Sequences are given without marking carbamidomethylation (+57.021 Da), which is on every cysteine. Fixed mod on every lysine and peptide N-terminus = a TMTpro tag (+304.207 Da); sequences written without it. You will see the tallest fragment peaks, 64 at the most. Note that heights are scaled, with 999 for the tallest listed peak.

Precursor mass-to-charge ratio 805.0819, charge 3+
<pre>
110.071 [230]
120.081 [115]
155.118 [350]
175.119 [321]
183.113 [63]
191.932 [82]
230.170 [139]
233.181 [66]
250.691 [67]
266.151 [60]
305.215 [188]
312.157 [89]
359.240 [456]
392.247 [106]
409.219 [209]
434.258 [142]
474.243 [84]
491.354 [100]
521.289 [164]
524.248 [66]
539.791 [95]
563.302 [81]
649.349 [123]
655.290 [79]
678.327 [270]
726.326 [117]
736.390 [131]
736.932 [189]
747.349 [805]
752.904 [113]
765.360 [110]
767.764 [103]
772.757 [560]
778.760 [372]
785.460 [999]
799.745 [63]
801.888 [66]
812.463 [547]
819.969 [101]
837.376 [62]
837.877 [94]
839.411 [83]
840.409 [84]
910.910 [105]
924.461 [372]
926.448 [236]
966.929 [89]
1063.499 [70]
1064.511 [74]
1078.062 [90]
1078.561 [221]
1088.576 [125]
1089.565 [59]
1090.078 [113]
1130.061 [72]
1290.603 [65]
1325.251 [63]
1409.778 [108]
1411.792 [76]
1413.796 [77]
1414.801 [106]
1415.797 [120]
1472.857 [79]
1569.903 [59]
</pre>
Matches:
1) EQDS[Phospho]PPMKPGALDAIR - 90%
Mods: phosphorylation on S4; Monoisotopic mass: 2412.2369 Da; Mass error: -5.4 ppm; Explained intensity: 30%; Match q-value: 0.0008; From protein: Reticulon-1 (Rtn1, Q8K0T0); Protein positions: 484-499; Order not shown by the fragments: Q2-S4, P6-K8, P9-D13, A14-I15
Ion assignments:
y12++ 785.460
y8+ 812.463
y3+ 359.240
y1+ 175.119
y11++ 736.932
cleaved tag 305.215
b1+ 434.258
a3+ 649.349
y13-H3PO4++ 819.969
y11+ 1472.857
y12+ 1569.903

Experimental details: Sample source (organism): Mus musculus. Sample details: material: whole brain; time: postnatal day 21; extract: phosphopeptide immunoaffinity enrichment. Digestion: trypsin. Mass spectrometer Orbitrap Fusion, fragmentation HCD.